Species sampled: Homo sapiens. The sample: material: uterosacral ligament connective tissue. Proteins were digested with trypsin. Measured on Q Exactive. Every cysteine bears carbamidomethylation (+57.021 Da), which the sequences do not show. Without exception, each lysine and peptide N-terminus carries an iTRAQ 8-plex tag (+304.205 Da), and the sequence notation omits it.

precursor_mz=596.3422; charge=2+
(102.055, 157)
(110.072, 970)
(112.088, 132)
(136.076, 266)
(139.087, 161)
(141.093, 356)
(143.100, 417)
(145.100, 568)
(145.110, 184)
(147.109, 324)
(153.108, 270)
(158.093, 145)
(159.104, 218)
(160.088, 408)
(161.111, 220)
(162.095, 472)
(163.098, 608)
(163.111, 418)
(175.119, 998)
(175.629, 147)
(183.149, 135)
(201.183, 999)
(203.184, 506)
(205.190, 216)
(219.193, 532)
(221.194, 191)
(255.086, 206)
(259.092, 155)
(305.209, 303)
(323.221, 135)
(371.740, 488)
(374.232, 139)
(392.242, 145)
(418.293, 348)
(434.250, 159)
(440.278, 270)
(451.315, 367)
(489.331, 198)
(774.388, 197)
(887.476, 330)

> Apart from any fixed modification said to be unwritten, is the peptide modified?
The answer is no.

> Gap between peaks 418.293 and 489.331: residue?
The residue matching the gap of 71.038 is alanine (A), residue mass 71.037.

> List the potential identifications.
LAHYIDR - 85%

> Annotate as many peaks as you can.
110.072 is imm(H) | 112.088 is imm(R-NH3) | 136.076 is imm(Y) | 158.093 is y1-NH3 | 175.119 is y1 | 418.293 is b1 | 489.331 is b2 | 774.388 is y6

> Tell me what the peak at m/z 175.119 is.
The ion at m/z 175.119 is y1, corresponding to the last residue (R), charge 1+.